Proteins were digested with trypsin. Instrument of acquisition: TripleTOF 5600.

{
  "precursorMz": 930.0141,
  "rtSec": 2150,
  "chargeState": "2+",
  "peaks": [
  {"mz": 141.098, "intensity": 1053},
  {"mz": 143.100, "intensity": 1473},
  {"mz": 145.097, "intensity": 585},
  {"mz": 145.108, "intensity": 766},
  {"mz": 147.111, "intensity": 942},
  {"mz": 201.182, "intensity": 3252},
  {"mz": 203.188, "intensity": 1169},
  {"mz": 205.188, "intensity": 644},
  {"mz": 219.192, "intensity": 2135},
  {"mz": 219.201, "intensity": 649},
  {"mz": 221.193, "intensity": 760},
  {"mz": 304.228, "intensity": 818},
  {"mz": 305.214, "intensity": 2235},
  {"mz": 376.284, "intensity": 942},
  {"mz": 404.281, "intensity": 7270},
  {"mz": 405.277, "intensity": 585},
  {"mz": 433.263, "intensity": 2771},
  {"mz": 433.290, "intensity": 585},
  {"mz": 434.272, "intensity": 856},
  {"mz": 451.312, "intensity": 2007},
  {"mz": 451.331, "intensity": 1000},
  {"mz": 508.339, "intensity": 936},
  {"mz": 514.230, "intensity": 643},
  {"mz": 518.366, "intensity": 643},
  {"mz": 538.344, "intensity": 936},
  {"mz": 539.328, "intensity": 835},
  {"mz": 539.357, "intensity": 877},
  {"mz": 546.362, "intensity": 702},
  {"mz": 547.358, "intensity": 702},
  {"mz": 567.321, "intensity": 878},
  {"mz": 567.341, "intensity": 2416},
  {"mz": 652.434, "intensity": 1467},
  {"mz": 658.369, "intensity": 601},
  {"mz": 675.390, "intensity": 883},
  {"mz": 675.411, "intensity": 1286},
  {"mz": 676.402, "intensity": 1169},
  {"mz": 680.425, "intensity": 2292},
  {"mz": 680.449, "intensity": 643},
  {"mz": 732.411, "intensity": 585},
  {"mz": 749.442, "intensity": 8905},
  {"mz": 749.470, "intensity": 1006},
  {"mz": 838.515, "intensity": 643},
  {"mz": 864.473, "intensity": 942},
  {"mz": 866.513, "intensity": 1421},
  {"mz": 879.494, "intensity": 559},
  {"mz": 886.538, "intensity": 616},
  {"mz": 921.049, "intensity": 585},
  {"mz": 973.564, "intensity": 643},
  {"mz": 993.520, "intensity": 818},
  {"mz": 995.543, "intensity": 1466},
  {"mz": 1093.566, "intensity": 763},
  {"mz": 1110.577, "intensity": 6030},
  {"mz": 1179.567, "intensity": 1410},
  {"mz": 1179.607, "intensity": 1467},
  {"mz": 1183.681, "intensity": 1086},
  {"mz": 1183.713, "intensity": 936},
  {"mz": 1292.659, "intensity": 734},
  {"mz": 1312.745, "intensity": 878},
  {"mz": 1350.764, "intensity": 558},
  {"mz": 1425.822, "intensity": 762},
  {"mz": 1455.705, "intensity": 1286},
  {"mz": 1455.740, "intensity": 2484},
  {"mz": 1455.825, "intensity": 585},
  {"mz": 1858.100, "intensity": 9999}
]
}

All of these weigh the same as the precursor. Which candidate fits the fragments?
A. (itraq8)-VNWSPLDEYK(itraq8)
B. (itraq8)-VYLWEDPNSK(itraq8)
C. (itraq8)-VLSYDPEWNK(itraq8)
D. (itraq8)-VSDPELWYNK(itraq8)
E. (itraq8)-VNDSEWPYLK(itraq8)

Option B. The b and y ions that match come to 3 for A, 14 for B, 3 for C, 3 for D and 3 for E.

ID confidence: very strong
Fragment annotation: 451.312: y(1), 538.344: y(2), 749.442: y(4), 864.473: y(5), 993.520: y(6), 1179.607: y(7), 1292.659: y(8), 1455.740: y(9), 404.281: b(1), 567.341: b(2), 680.425: b(3), 866.513: b(4), 995.543: b(5), 1110.577: b(6), 732.411: y(4)-NH3, 376.284: a(1), 539.357: a(2), 652.434: a(3), 838.515: a(4), 305.214: cleaved tag